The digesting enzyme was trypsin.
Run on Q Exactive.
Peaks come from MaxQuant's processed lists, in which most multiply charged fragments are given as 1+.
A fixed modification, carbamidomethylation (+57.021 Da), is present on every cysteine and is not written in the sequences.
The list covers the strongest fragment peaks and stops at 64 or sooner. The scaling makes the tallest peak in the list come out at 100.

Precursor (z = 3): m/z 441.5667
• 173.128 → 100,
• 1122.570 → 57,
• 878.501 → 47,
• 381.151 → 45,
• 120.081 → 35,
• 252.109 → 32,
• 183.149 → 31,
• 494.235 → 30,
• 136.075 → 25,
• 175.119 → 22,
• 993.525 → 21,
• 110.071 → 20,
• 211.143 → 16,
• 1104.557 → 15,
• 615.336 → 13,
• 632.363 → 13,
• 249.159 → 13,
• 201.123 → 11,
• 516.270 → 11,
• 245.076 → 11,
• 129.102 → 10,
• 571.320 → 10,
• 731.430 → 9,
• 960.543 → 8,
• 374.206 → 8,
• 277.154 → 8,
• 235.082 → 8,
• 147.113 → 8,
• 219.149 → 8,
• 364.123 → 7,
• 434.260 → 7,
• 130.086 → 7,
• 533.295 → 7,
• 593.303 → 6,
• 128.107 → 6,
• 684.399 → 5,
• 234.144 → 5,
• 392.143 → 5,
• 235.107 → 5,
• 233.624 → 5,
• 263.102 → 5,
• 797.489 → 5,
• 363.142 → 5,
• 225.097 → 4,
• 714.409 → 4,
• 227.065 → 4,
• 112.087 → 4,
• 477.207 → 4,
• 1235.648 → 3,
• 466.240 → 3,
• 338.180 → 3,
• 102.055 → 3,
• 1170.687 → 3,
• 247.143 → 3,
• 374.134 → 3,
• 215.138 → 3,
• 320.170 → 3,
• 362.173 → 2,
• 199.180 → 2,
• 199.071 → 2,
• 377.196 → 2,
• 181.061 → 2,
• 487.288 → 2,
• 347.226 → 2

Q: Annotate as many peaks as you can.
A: 102.06 is imm. E, 112.09 is imm. R-NH3, 120.08 is imm. F, 173.13 is a2, 175.12 is y1, 201.12 is b2, 219.15 is int. FV-CO, 227.07 is int. ED-H2O, 235.11 is int. DF-CO, 245.08 is int. ED, 247.14 is int. FV, 263.10 is int. DF, 374.13 is int. EDF-H2O, 392.14 is int. EDF, 516.27 is y4-NH3, 533.30 is y4, 615.34 is y5-NH3, 632.36 is y5, 714.41 is y6-NH3, 731.43 is y6, 878.50 is y7, 993.53 is y8, 1104.56 is y9-H2O, 1122.57 is y9, 1235.65 is y10

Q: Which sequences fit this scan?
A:
1. SLEDFVVAMRR (99%)

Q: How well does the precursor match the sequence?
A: Taking 441.5677 as the calculated m/z, the error equals -2.3 ppm.

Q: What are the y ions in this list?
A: y1, y4, y5, y6, y7, y8, y9 and y10.

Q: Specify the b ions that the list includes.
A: b2.

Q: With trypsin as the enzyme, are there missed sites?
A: 1 altogether: after R10.